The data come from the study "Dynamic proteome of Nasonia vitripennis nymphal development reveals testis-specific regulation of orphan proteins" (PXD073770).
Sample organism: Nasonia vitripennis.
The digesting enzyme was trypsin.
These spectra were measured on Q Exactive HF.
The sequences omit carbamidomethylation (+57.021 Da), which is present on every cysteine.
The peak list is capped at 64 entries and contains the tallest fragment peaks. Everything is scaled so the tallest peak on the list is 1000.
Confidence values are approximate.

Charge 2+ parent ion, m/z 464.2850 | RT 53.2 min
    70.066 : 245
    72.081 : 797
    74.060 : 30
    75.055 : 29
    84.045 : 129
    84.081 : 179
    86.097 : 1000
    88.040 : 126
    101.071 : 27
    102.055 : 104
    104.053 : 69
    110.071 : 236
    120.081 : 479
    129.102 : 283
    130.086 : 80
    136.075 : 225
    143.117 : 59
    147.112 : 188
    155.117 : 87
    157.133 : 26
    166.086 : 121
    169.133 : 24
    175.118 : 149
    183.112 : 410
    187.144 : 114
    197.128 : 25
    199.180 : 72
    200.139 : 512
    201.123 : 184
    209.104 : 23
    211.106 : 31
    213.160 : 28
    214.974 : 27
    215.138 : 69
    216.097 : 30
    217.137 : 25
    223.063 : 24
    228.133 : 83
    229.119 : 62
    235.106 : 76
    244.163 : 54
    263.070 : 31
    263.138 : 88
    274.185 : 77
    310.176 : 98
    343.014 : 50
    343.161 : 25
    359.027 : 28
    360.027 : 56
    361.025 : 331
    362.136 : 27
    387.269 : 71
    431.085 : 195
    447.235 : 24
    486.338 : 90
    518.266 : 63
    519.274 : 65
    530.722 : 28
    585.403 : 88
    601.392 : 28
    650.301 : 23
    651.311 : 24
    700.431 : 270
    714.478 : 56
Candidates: {"NIDVVIVR": "99%"}
PTMs: none
Elemental formula: C41H74N12O12
Precursor error: +0.6 ppm
Explained intensity: 40%
From protein: Isopropylmalate dehydrogenase-like domain-containing protein (100115918, A0A7M7G1W7)
Location: 159-166
Species: Nasonia vitripennis
Observed mass: 926.555 Da
Residues whose order the peaks leave open: N1-I2
Assigned peaks:
    70.066 : 245 [n/a]
    72.081 : 797 [immonium V]
    74.060 : 30 [n/a]
    75.055 : 29 [n/a]
    84.045 : 129 [n/a]
    84.081 : 179 [n/a]
    86.097 : 1000 [immonium L/I]
    88.040 : 126 [immonium D]
    101.071 : 27 [n/a]
    102.055 : 104 [n/a]
    104.053 : 69 [n/a]
    110.071 : 236 [n/a]
    120.081 : 479 [n/a]
    129.102 : 283 [n/a]
    130.086 : 80 [n/a]
    136.075 : 225 [n/a]
    143.117 : 59 [n/a]
    147.112 : 188 [n/a]
    155.117 : 87 [n/a]
    157.133 : 26 [n/a]
    166.086 : 121 [n/a]
    169.133 : 24 [n/a]
    175.118 : 149 [y_1]
    183.112 : 410 [n/a]
    187.144 : 114 [n/a]
    197.128 : 25 [n/a]
    199.180 : 72 [n/a]
    200.139 : 512 [a_2]
    201.123 : 184 [n/a]
    209.104 : 23 [n/a]
    211.106 : 31 [b_2-NH3]
    213.160 : 28 [n/a]
    214.974 : 27 [n/a]
    215.138 : 69 [n/a]
    216.097 : 30 [n/a]
    217.137 : 25 [n/a]
    223.063 : 24 [n/a]
    228.133 : 83 [b_2]
    229.119 : 62 [n/a]
    235.106 : 76 [n/a]
    244.163 : 54 [n/a]
    263.070 : 31 [n/a]
    263.138 : 88 [n/a]
    274.185 : 77 [y_2]
    310.176 : 98 [n/a]
    343.014 : 50 [n/a]
    343.161 : 25 [b_3]
    359.027 : 28 [n/a]
    360.027 : 56 [n/a]
    361.025 : 331 [n/a]
    362.136 : 27 [n/a]
    387.269 : 71 [y_3]
    431.085 : 195 [n/a]
    447.235 : 24 [n/a]
    486.338 : 90 [y_4]
    518.266 : 63 [n/a]
    519.274 : 65 [n/a]
    530.722 : 28 [n/a]
    585.403 : 88 [y_5]
    601.392 : 28 [n/a]
    650.301 : 23 [n/a]
    651.311 : 24 [n/a]
    700.431 : 270 [y_6]
    714.478 : 56 [n/a]